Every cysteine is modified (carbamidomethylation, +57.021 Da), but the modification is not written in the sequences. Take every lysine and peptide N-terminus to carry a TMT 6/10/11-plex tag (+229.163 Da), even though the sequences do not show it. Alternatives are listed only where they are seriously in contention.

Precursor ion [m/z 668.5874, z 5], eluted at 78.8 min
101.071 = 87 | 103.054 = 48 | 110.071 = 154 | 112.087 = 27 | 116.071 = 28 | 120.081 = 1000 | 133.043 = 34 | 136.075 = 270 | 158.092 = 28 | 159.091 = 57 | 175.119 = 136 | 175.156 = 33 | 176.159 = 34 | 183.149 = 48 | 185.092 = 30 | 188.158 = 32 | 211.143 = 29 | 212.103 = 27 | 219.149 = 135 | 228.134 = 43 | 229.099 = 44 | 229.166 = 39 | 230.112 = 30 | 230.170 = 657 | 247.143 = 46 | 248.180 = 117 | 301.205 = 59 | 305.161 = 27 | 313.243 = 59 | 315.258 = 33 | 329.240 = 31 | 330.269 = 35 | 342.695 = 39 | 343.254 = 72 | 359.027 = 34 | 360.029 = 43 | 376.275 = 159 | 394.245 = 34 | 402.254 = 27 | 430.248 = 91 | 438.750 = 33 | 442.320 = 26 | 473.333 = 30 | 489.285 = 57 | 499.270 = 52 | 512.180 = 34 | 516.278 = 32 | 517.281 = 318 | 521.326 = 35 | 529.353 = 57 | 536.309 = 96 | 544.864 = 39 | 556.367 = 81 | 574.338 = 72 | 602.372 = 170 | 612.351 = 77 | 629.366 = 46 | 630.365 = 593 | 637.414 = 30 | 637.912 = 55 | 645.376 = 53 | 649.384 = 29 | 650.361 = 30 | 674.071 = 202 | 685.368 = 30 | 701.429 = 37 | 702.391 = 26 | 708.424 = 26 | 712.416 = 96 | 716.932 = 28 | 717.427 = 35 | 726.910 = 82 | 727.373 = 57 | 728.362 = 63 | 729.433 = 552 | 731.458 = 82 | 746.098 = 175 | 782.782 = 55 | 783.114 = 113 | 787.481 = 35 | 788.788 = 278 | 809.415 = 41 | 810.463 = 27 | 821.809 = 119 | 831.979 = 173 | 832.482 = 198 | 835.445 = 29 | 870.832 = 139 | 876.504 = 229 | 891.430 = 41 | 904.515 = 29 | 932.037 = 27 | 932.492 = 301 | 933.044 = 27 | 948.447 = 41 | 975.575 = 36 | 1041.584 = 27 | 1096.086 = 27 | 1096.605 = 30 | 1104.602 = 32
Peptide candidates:
- AESLVFVQTDKPIYKPGQTVQFR, confident, 99%
Chemical formula: C146[13C]12H251N34[15N]3O41
Cleavages seen: 17 of 22
Protein match: Pregnancy zone protein (LOC506828, F1MJK3)
Position in protein: 120-142
Measured neutral mass: 3337.901 Da
Order taken from the database: P12-I13, G17-Q18, T19-F22
Matched peaks: 101.071 immonium Q; 112.087 immonium R-NH3; 120.081 immonium F; 136.075 immonium Y; 158.092 y1-NH3; 175.119 y1; 183.149 int(PI-CO); 211.143 int(PI); 212.103 int(QT-H2O); 219.149 int(VF-CO); 228.134 int(VQ); 230.112 int(QT); 230.170 tag ion; 247.143 int(VF); 301.205 b1; 305.161 y2-NH3; 402.254 a2; 430.248 b2; 489.285 a3; 499.270 b3-H2O; 517.281 b3; 521.326 int(YK); 574.338 int(TDK); 602.372 a4; 612.351 b4-H2O; 630.365 b4; 645.376 y9²⁺; 650.361 y5; 674.071 y13³⁺; 712.416 y14³⁺; 726.910 y10²⁺; 729.433 b5; 746.098 y15³⁺; 788.788 y16³⁺; 821.809 y17³⁺; 831.979 y12²⁺; 832.482 y12²⁺+i; 835.445 y7; 870.832 y18³⁺; 876.504 b6; 932.492 y8; 975.575 b7

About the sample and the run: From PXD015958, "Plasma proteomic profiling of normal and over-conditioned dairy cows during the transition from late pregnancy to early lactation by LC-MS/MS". Material from Bos taurus was analysed. The study asks how the plasma proteome of dairy cows changes during the transition from late pregnancy to early lactation, and whether it differs between over-conditioned (high body condition score) and normal cows. Plasma from 5 cows per group at days -49, +7 and +21 relative to calving was measured by TMT 10plex quantitative proteomics, with a pooled internal standard in each plex. Experimental condition: strain: Holstein; material: blood plasma. Digestion: trypsin. Instrument for these spectra: Q Exactive Plus.